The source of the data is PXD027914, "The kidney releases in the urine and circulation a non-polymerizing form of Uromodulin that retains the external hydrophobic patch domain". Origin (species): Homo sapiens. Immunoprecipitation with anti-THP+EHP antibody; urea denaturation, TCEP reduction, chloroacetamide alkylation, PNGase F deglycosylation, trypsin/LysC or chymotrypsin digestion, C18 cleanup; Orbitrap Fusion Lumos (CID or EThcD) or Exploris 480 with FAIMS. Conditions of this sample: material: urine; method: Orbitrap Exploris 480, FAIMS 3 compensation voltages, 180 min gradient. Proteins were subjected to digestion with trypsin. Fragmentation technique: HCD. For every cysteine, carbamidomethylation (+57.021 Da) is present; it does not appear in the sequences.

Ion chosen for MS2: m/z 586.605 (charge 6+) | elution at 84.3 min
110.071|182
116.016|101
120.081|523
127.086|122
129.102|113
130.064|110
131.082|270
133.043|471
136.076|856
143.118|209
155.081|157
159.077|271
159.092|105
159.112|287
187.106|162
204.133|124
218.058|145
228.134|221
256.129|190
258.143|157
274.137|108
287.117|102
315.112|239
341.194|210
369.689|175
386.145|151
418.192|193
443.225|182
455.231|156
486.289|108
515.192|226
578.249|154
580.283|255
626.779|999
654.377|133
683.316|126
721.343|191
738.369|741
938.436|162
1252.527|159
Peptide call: SAVQGPPERDLCGCYSVSSVLPGCAEPWNHGK
Certainty: high
Elemental formula: C149H228N44O49S3 | Calculated monoisotopic mass: 3513.5864 Da | Share of listed intensity explained: 78% | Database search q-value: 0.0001 | Precursor neutral mass: 3513.586 Da
Annotated peaks:
Imm-H: 110.071
int. GP-CO: 127.086
y1-H2O: 129.102
a2: 131.082
Imm-C(cam): 133.043
Imm-Y: 136.076
int. GP: 155.081
b2: 159.077
Imm-W: 159.092
y2-NH3: 187.106
y2: 204.133
int. CG: 218.058
int. VQ: 228.134
int. SVS-H2O: 256.129
b3: 258.143
int. SVS: 274.137
int. PGC: 315.112
y3: 341.194
y6++: 369.689
y11+++: 418.192
b5: 443.225
y4: 455.231
int. PGCAE: 515.192
y10++: 578.249
y11++: 626.779
y12++: 683.316
y6-NH3: 721.343
y6: 738.369
y8: 938.436